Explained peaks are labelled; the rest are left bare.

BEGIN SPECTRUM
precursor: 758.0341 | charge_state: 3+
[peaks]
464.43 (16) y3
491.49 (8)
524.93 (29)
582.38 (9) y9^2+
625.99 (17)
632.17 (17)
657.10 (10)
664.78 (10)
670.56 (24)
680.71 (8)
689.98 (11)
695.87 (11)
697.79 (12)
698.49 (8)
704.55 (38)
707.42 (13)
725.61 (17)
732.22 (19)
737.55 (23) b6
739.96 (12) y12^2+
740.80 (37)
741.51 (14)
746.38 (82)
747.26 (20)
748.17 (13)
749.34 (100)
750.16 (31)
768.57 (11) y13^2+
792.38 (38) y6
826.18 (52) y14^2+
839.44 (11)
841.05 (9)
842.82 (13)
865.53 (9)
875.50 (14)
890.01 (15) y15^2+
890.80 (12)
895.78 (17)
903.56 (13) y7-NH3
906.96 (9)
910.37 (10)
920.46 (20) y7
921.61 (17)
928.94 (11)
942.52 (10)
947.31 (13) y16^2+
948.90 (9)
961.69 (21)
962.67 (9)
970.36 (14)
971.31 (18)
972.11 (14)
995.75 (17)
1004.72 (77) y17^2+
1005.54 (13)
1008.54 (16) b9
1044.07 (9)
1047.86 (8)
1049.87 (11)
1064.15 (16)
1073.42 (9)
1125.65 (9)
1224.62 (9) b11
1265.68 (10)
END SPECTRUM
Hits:
  YTDNKDGTITDKQTNLMWK (confidence 99%)
Mods: none; Theoretical neutral mass: 2271.0841 Da; Share of listed intensity explained: 27%; Residues whose order the peaks leave open: Y1-T2, T8-I9, T14-L16, M17-K19

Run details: The study's record names Bathymodiolus thermophilus and Bathymodiolus azoricus. The sample: material: gill tissue. Cleaved with trypsin. Fragment m/z values are accurate only to about 0.5.